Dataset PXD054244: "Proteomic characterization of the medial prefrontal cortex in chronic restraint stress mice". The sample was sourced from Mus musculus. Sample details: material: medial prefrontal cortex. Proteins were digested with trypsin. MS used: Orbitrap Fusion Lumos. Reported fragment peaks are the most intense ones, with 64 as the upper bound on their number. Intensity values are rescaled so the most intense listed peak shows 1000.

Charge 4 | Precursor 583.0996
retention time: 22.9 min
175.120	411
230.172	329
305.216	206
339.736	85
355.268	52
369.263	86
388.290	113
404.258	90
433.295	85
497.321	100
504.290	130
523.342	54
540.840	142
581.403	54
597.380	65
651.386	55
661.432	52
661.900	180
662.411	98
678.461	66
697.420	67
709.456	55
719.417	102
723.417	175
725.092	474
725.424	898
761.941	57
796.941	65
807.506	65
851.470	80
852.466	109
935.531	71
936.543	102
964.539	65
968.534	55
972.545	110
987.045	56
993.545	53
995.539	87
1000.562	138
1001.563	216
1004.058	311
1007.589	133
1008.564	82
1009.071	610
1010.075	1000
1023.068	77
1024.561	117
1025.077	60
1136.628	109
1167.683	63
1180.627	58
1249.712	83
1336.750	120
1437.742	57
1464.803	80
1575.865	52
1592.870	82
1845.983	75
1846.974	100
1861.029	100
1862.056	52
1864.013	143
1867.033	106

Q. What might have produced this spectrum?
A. [+304.2071]-K[+304.2071]QQSLEAEEAK[+304.2071]R
Probability: 99%
Alternative assignments: nothing close

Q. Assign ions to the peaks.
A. 175.120 y(1); 305.216 tag ion; 339.736 y(3)^2; 369.263 b(1)^2; 404.258 y(4)^2; 433.295 b(2)^2; 497.321 b(3)^2; 504.290 y(6)^2; 540.840 b(4)^2; 597.380 b(5)^2; 661.432 y(3)-17; 661.900 b(6)^2; 678.461 y(3); 697.420 b(7)^2; 761.941 b(8)^2; 796.941 y(11)^2; 807.506 y(4); 936.543 y(5); 1007.589 y(6); 1136.628 y(7); 1249.712 y(8); 1336.750 y(9); 1464.803 y(10); 1592.870 y(11)

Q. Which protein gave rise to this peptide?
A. Drebrin (Dbn1, Q9QXS6), residues 238 to 249.

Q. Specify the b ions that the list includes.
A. b1, b2, b3, b4, b5, b6, b7 and b8.

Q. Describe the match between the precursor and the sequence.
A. Against the calculated m/z of 583.0968, the error is +4.7 ppm.

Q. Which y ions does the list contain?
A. y1, y3, y4, y5, y6, y7, y8, y9, y10 and y11.